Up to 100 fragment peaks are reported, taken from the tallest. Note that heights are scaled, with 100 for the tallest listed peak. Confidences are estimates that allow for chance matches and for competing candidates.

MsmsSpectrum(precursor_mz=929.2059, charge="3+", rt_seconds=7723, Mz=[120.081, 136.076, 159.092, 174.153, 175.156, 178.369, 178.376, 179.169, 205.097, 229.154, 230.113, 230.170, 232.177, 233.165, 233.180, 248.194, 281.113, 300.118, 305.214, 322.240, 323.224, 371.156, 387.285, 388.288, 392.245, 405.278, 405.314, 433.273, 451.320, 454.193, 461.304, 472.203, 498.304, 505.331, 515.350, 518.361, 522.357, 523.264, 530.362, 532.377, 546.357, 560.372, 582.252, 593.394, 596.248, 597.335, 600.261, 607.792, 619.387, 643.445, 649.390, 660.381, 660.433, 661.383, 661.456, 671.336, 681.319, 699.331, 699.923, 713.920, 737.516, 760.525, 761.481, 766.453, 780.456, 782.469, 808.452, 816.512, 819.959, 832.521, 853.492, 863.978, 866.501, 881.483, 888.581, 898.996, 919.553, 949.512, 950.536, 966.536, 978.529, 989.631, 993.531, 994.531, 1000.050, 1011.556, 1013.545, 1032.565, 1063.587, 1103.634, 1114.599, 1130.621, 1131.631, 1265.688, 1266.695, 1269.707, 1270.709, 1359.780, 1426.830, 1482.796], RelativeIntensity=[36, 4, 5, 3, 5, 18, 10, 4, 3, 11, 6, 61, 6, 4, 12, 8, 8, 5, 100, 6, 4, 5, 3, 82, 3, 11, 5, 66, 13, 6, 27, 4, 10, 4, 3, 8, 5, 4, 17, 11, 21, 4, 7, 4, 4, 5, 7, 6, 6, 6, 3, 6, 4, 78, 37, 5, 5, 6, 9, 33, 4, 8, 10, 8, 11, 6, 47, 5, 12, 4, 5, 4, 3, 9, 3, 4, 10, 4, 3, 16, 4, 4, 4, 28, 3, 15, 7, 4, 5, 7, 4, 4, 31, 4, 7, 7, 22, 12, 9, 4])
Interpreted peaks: 229.154: y2 +PL, 661.456: y3 +K(tmtpro), 760.525: y4 +V, 888.581: y5 +Q, 989.631: y6 +T, 1359.780: y10, 433.273: b1 +(tmtpro)-Q, 546.357: b2 +I, 661.383: b3 +D, 808.452: b4 +F, 994.531: b5 +W, 1426.830: b6 +K(tmtpro), 713.920: b6 2+, 819.959: b8 2+ +PD, 898.996: b10 2+ +SA, 949.512: b11 2+ +T, 1013.545: b12 2+ +Q, 643.445: y3-H2O, 1270.709: b14-NH3 2+, 405.278: a1, 518.361: a2, 780.456: a4, 966.536: a5, 300.118: int. PDS, 371.156: int. PDSA, 472.203: int. PDSAT, 600.261: int. PDSATQ, 660.433: int. QVK(tmtpro), 761.481: int. TQVK(tmtpro), 766.453: int. FWK(tmtpro), 881.483: int. DFWK(tmtpro), 120.081: immonium F, 159.092: immonium W, 305.214: tag ion
Call: (tmtpro)-QIDFWK(tmtpro)PDSATQVK(tmtpro)PL, 99%
Modified residues: a TMTpro tag on the N-terminus, a TMTpro tag on K6 and a TMTpro tag on K14 | Monoisotopic mass: 2784.5996 Da | Matched intensity: 53% | Cleavages seen: 12 of 15 | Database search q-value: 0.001 | Protein's organism: Mus musculus | Order taken from the database: P7-D8, S9-A10, P15-L16

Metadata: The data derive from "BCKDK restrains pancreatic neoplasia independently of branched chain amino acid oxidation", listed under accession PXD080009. The sample under study is from Mus musculus. Experimental condition: material: pancreas tissue; extract: phosphopeptide enrichment (Fe-NTA). Peptides were generated by digestion with trypsin. MS2 spectra: HCD, acquired on Orbitrap Fusion Lumos.